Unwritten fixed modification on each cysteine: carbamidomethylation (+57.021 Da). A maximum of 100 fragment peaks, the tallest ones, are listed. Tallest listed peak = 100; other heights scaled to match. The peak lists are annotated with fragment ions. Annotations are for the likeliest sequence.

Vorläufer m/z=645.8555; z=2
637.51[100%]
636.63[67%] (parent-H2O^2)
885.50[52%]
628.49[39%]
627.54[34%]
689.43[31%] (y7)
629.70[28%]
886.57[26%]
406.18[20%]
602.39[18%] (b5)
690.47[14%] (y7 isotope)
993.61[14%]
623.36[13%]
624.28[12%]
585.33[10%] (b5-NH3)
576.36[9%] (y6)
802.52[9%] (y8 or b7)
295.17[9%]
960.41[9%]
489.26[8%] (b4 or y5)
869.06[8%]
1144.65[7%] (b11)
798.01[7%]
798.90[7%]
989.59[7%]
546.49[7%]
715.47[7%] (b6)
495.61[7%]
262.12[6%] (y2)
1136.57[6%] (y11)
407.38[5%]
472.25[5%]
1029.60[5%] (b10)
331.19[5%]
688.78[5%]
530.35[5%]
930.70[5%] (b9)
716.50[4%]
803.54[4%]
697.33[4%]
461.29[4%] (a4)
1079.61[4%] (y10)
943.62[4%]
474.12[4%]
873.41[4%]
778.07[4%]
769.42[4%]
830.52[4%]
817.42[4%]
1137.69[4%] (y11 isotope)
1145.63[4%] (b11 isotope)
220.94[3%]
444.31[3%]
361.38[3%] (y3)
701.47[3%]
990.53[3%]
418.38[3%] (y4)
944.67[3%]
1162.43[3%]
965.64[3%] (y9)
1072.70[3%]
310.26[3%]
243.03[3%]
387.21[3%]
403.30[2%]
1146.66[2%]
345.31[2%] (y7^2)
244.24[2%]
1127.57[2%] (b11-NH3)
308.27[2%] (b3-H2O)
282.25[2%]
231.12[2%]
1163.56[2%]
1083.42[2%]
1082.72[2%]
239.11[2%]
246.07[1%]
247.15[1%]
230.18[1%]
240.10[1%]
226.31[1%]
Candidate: [Delta:H(2)C(2)]-KGNYILSAGVDK
Assignment confidence: fairly high
Mods: an acetaldehyde adduct on the N-terminus
Monoisotopic mass: 1289.6980 Da
Mass error: -1.2 ppm
Matched intensity: 31%
Cleavages seen: 9 of 11
Species: Homo sapiens
Precursor neutral mass: 1289.696 Da
Stretches of unproven order: Y4-I5, S7-A8

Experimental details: Organism(s): Homo sapiens. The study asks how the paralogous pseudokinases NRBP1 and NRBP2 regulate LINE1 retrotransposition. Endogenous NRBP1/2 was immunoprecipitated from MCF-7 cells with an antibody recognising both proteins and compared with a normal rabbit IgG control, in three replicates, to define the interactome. Experimental condition: strain: MCF-7; material: cells; extract: immunoprecipitate, in-gel trypsin digest. enzyme=trypsin. Fragments were measured at unit resolution, so match them within 0.5 m/z.